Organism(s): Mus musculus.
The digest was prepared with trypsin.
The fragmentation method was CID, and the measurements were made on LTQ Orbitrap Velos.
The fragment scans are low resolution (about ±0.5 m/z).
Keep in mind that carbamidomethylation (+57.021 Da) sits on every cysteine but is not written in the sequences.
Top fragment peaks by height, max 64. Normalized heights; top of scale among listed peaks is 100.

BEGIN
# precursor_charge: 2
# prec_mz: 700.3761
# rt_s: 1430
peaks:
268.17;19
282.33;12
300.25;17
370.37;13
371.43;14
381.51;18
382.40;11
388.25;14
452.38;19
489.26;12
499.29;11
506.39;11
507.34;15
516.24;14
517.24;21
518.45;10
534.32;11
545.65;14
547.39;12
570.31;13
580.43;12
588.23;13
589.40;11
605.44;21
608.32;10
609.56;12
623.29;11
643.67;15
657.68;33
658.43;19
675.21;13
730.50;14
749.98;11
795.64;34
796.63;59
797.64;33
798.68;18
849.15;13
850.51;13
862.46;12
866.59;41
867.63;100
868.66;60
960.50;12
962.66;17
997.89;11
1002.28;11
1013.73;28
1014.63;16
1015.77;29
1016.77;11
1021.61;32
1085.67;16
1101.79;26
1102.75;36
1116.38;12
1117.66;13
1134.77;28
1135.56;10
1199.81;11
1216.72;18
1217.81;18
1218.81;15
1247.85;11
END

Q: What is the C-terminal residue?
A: Lysine (K)

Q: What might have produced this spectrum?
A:
#1 SPDSFATNQALIK(+8) (near certain)

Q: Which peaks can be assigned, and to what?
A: 268.17 (y(2)); 282.33 (b(3)-18); 300.25 (b(3)); 381.51 (y(3)); 452.38 (y(4)); 506.39 (a(5)); 516.24 (b(5)-18); 534.32 (b(5)); 580.43 (y(5)); 605.44 (b(6)); 795.64 (y(7)); 866.59 (y(8)); 1013.73 (y(9)); 1014.63 (y(9)+i)

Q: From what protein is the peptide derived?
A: Methylcytosine dioxygenase TET1 (Tet1, Q3URK3), residues 950 to 962.

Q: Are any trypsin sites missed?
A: No site was missed.

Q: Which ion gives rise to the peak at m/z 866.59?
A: You are looking at y(8) at m/z 866.59, which corresponds to the last 8 residues (ATNQALIK), charge 1+.